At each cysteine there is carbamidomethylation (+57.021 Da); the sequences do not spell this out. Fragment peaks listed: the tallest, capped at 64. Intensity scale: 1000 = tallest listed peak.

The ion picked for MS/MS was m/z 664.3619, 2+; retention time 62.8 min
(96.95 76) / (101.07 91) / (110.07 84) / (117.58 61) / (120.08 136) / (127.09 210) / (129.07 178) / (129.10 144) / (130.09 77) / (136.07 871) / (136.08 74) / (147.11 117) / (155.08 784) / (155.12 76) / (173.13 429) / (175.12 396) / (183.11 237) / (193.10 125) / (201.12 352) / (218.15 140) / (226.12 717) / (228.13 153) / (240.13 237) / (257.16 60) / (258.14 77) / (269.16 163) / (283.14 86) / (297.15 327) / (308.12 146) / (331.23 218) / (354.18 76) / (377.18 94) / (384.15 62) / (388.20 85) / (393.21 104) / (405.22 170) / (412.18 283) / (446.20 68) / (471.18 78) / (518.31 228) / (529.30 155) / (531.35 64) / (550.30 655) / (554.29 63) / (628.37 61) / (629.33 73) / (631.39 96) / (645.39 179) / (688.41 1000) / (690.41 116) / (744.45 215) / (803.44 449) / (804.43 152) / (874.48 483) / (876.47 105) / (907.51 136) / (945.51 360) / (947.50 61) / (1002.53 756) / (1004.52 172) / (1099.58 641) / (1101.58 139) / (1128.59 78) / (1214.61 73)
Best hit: ISGYYVNSILAK [99%]
Intensity explained: 27%
Bond coverage: 9 of 11
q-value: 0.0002
From protein: Branched-chain-amino-acid aminotransferase (ilvE, A0A0K2GA12)
Position in protein: 159-170
Stretches of unproven order: I1-S2, S8-I9
Labelled peaks: [(147.11, "y1+"), (218.15, "y2+"), (331.23, "y3+"), (531.35, "y5+"), (645.39, "y6+"), (744.45, "y7+"), (907.51, "y8+"), (201.12, "b2+"), (258.14, "b3+"), (129.10, "y1-H2O+"), (130.09, "y1-NH3+"), (628.37, "y6-NH3+"), (183.11, "b2-H2O+"), (240.13, "b3-H2O+"), (173.13, "a2+"), (308.12, "internal SGY"), (377.18, "internal YVN"), (471.18, "internal SGYY"), (136.07, "immonium Y")]

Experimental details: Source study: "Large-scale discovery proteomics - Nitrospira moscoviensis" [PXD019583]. The sample was prepared from Nitrospira moscoviensis. Sample details: run type: fraction series; strain: M-1; genome: NZ_CP011801.1; material: cells; medium: NOB mineral salts medium with nitrite; setting: membrane bioreactor, steady state; extract: soluble protein fraction, high pH reversed-phase fractionated; fraction: high pH fraction 5. Digestion protease: trypsin. Instrument = Q Exactive.